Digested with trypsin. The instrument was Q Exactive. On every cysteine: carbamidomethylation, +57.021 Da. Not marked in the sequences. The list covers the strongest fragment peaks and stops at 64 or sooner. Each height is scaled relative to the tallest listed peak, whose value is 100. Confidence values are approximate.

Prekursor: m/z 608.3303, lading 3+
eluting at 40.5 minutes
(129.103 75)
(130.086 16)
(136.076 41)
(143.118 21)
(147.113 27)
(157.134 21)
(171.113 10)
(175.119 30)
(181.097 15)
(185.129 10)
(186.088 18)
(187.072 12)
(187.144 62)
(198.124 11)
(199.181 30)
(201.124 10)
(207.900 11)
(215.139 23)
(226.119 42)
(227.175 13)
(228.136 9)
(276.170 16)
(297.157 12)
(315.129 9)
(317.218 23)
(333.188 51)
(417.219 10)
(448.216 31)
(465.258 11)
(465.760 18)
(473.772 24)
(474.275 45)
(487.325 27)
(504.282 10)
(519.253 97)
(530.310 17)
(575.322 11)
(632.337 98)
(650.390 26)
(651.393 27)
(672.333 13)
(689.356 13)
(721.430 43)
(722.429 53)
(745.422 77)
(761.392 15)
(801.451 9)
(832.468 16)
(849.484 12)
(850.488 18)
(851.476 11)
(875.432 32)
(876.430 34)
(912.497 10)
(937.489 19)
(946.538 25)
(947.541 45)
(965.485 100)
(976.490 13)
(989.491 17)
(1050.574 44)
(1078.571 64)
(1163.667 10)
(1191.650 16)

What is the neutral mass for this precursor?
From (m/z − 1.00728) × 3 we get 1821.969 Da.

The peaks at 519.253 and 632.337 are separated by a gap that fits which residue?
The gap amounts to 113.084; the matching residue is leucine or isoleucine (L/I) at residue mass 113.084.

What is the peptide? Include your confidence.
RPYIYTGGGIILADASR (prob. 99%)

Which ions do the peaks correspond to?
y(1)+ = 175.119, y(3)+ = 333.188, y(4)+ = 448.216, y(5)+ = 519.253, y(6)+ = 632.337, y(7)+ = 745.422, b(4)+ = 530.310, b(9)+ = 965.485, b(10)+ = 1078.571, b(11)+ = 1191.650, a(9)+ = 937.489, a(10)+ = 1050.574, int(GGI) = 228.136, imm. Y = 136.076
Probable co-eluting peptide: FKLDANADPQAYGIGIK, charge 3, m/z 607.66; its peaks: y(1)+ = 147.113, b(2)+ = 276.170, y(3)+ = 317.218, y(5)+ = 487.325, b(4)+ = 504.282, b(5)+ = 575.322, y(6)+ = 650.390, y(7)+ = 721.430, y(8)+ = 849.484, b(8)+ = 875.432, y(9)+ = 946.538